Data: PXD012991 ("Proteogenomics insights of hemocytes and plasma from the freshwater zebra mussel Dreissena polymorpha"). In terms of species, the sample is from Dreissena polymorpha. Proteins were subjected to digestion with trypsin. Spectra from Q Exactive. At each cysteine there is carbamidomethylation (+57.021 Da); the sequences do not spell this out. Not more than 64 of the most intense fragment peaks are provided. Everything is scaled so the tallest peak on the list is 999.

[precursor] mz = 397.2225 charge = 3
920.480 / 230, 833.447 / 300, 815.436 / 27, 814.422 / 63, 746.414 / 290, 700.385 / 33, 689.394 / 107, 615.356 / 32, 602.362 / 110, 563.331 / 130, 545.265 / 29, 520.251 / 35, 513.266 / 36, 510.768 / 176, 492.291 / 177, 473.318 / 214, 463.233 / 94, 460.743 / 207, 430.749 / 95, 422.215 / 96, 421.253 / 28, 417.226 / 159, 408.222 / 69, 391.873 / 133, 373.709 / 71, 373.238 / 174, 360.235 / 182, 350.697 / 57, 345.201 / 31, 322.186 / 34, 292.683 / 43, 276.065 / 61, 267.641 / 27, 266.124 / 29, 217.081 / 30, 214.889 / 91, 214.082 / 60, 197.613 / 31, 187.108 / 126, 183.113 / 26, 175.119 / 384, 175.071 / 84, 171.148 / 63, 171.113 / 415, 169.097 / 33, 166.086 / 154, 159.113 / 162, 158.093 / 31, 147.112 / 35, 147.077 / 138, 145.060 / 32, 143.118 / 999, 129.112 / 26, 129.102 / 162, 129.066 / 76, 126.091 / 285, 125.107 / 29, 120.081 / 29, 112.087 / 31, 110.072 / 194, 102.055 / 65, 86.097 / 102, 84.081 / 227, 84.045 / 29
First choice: AVVSSGSELGKR (secure, 99%)
Mods: none; Elemental formula: C49H88N16O18; Theoretical neutral mass: 1188.6463 Da; Cleavages seen: 9 of 11; Measured neutral mass: 1188.646 Da
Interpreted peaks:
* 84.045 = imm(E-H2O)
* 84.081 = imm(K-NH3)
* 86.097 = imm(L/I)
* 102.055 = imm(E)
* 112.087 = imm(R-NH3)
* 129.112 = imm(R)
* 143.118 = a2
* 145.060 = internal SG
* 147.077 = internal SS-CO
* 158.093 = y1-NH3
* 159.113 = internal VS-CO
* 169.097 = internal VS-H2O
* 171.113 = b2
* 175.071 = internal SS
* 175.119 = y1
* 187.108 = internal VS
* 217.081 = internal SE
* 292.683 = y5-H2O++
* 345.201 = y6++
* 360.235 = y3
* 373.709 = y7++
* 408.222 = y8-H2O++
* 417.226 = y8++
* 460.743 = y9++
* 473.318 = y4
* 602.362 = y5
* 689.394 = y6
* 746.414 = y7
* 815.436 = y8-H2O
* 833.447 = y8
* 920.480 = y9